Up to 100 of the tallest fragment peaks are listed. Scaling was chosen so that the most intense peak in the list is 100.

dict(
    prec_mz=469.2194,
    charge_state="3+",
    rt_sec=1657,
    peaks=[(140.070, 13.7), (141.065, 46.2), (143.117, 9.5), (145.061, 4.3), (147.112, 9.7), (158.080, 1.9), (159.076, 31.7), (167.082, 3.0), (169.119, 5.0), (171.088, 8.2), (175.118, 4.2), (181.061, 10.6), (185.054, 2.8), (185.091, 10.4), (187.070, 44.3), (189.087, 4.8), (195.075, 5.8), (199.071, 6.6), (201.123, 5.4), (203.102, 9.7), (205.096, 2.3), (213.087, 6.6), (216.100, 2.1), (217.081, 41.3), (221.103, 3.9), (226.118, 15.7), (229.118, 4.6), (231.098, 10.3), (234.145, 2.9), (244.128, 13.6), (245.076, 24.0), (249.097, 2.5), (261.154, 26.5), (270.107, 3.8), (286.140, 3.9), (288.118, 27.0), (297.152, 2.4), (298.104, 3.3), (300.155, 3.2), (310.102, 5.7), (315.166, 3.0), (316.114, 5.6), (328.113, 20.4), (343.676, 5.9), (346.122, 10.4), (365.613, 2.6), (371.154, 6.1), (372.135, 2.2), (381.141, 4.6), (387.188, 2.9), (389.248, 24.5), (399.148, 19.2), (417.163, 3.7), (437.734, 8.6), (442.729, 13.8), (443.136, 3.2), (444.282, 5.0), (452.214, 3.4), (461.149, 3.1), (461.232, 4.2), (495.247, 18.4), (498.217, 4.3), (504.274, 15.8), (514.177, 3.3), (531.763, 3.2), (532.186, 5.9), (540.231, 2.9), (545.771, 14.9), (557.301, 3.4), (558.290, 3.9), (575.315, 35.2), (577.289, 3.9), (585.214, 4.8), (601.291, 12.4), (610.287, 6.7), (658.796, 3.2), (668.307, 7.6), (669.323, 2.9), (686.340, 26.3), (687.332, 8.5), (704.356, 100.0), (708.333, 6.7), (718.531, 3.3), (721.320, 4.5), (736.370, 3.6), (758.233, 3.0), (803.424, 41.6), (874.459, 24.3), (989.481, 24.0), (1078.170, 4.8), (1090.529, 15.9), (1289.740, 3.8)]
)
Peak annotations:
y1 +K	147.11
y2 +N	261.15
y3 +K	389.25
y4 +D	504.27
y5 +A	575.32
y6 +E	704.36
y7 +V	803.42
y8 +A	874.46
y8++	437.73
y9 +D	989.48
y9++	495.25
y10 +T	1090.53
y10++	545.77
y11++ +E	610.29
b2 +AD	187.07
b3 +E	316.11
b4 +T	417.16
b5 +D	532.19
y2-NH3	244.13
y5-H2O	557.30
y5-NH3	558.29
y6-H2O	686.34
y6-NH3	687.33
y6-H2O++	343.68
y11-H2O++	601.29
y12-H2O++	658.80
b3-H2O	298.10
b4-H2O	399.15
b5-H2O	514.18
b6-H2O	585.21
a2	159.08
a3	288.12
int TD-CO	189.09
int TD-H2O	199.07
int VE-CO	201.12
int ET-CO	203.10
int ET-H2O	213.09
int TD	217.08
int VE	229.12
int ET	231.10
int DE	245.08
int DAV	286.14
int AVE	300.16
int ADK	315.17
int DET-H2O	328.11
int DET	346.12
int TDAV	387.19
int DETD	461.15
Leading candidate: ADETDAVEADKNK
Match confidence: 0.99
Chemical formula: C56H92N16O26; Share of listed intensity explained: 74%; Bonds covered: 11 of 12; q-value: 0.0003; Precursor neutral mass: 1404.636 Da

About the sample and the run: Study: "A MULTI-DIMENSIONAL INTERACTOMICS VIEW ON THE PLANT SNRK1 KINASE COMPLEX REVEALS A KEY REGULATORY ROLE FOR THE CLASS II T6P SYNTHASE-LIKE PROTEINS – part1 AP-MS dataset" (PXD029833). Sample origin: Arabidopsis thaliana. GSrhino tag affinity purification on IgG magnetic beads from total protein extracts (some with DSP cross-linking or digitonin, or TAP), on-bead or in-solution Trypsin/Lys-C digestion, label-free LC-MS/MS on LTQ Orbitrap Velos or Q Exactive. Cleavage enzyme: trypsin.